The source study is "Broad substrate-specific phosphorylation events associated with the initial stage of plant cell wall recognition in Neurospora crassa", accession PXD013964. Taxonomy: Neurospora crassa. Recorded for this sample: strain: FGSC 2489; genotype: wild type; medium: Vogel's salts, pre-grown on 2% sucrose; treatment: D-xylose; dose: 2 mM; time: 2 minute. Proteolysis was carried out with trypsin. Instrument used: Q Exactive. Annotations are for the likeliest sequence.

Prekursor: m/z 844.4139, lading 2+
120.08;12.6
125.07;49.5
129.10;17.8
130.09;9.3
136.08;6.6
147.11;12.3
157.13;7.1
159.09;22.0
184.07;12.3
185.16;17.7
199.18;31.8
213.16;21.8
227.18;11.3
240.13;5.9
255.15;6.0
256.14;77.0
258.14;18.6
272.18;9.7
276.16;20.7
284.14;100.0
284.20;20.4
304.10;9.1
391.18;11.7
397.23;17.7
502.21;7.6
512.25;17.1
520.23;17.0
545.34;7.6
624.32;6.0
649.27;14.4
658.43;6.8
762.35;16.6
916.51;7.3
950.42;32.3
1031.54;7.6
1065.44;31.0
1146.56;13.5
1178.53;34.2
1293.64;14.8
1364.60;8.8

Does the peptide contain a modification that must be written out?
No modification to report.

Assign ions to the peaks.
y1 +K at 147.11 | y2 +E at 276.16 | y3 +D at 391.18 | y4 +E at 520.23 | y5 +E at 649.27 | y6 +L at 762.35 | y8 +GM at 950.42 | y9 +D at 1065.44 | y10 +L at 1178.53 | y11 +W at 1364.60 | b2 +LL at 227.18 | y1-H2O at 129.10 | y1-NH3 at 130.09 | y2-H2O at 258.14 | y4-H2O at 502.21 | a2 at 199.18 | internal DGM at 304.10 | internal LPW at 397.23 | internal PWLD at 512.25 | W immonium at 159.09

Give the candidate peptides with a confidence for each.
LLPWLDGMLEEDEK [99%]